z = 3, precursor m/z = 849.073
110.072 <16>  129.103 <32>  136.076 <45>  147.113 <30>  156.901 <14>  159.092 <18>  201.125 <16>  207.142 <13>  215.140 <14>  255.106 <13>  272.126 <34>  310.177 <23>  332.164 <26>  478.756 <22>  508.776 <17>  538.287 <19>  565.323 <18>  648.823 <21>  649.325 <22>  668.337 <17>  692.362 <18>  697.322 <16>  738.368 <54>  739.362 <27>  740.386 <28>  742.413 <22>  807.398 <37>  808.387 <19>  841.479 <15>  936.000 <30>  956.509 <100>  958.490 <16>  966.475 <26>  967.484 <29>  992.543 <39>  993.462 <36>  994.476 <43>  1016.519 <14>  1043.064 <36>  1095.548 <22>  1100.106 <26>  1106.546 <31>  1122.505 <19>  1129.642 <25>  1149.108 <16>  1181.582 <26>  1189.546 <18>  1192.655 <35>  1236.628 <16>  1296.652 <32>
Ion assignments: {"738.37": "y6", "136.08": "imm(Y)", "807.40": "b7", "993.46": "b8", "129.10": "y1-18", "1106.55": "b9", "147.11": "y1", "967.48": "y8 M+1", "1181.58": "y10", "966.48": "y8", "310.18": "y2", "649.33": "y5-18", "538.29": "y4", "692.36": "b6", "159.09": "imm(W)"}
ID: KEGTIYDWIEESQDLAEEVYK
ID confidence: confident, 99%
Modified residues: none
Elemental formula: C114H169N25O41
Calculated mass: 2544.1908 Da
Protein match: S1/P1 nuclease (Celly_0503, F0RA09)
Measured neutral mass: 2544.197 Da
Peptide ends: one end was not made by the enzyme
Residues whose order the peaks leave open: K1-Y6, S12-Q13, D14-L15, A16-E17, E18-V19

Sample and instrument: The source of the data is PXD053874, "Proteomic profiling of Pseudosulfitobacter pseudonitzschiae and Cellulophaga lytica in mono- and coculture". The study covers Cellulophaga lytica and Pseudosulfitobacter pseudonitzschiae. Sample conditions: material: cells from agar colonies; medium: RMAR agar (1.2% agar). Enzyme used for proteolysis: trypsin. Instrument: Orbitrap Exploris 480 (fragmentation by HCD).